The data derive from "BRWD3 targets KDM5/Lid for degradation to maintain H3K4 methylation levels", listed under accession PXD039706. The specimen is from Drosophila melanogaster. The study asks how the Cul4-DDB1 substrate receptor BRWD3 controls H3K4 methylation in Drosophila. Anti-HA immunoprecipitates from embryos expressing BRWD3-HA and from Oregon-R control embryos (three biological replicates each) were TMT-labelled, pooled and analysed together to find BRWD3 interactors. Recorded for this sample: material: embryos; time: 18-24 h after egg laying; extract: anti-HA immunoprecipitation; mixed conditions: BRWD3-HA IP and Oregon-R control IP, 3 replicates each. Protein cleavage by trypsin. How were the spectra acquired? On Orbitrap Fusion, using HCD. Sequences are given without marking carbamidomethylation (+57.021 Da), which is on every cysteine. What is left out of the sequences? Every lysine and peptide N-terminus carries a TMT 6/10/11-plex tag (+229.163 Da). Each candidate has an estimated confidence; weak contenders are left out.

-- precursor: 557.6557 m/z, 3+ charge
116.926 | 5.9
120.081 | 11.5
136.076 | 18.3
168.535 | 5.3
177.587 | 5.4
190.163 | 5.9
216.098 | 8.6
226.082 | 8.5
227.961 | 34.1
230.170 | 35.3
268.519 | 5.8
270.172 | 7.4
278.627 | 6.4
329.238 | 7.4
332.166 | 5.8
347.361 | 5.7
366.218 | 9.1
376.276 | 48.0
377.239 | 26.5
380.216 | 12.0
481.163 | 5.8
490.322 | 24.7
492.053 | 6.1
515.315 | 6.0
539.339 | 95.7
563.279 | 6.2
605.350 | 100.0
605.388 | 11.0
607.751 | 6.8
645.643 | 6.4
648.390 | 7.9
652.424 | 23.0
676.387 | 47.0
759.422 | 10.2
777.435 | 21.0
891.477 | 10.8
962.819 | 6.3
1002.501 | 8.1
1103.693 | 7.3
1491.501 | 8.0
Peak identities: b3 = 605.350, y2 = 539.339, y1 = 376.276, b4 = 676.387, intact tag = 230.170, b1 = 377.239, b2 = 490.322, y3 = 652.424, b5 = 777.435, imm. Y = 136.076, imm. F = 120.081, b6 = 891.477, b5-H2O = 759.422, internal TN = 216.098, b7-NH3 = 1002.501, a4 = 648.390, y2(2+) = 270.172
Shortlist:
1) FLDATNQLYK (99%)
Chemical formula: C72[13C]8H125N15[15N]2O21 | Theoretical neutral mass: 1669.9445 Da | Precursor error: +0.5 ppm | Bond coverage: 9 of 9 | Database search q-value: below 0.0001 | Order not shown by the fragments: none